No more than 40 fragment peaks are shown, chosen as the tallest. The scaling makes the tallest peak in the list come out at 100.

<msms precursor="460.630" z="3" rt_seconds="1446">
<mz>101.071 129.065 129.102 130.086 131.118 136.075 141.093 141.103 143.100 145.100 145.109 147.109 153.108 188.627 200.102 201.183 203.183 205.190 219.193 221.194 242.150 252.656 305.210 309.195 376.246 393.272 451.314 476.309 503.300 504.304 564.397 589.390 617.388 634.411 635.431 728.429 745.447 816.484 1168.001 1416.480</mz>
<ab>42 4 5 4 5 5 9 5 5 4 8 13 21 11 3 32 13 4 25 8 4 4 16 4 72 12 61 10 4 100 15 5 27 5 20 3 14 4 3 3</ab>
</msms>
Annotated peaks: 451.31 is y1, 564.40 is y2, 635.43 is y3, 376.25 is b1, 504.30 is b2, 617.39 is b3, 745.45 is b4, 816.48 is b5, 476.31 is a2, 589.39 is a3, 200.10 is int QA, 242.15 is int QL, 101.07 is immonium Q, 305.21 is cleaved tag
ID: (+304.21)-AQLQALK(+304.21) (firm, 99%)
Molecular formula: C48[13C]14H110N16[15N]2O16 | Cleavages seen: 6 of 6 | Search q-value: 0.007 | Observed mass: 1378.868 Da | Residues the ladder does not order: none

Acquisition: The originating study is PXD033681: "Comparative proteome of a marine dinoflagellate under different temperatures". The origin of the sample is Prorocentrum donghaiense. For digestion, trypsin was used. Instrument: Q Exactive; fragmentation: HCD.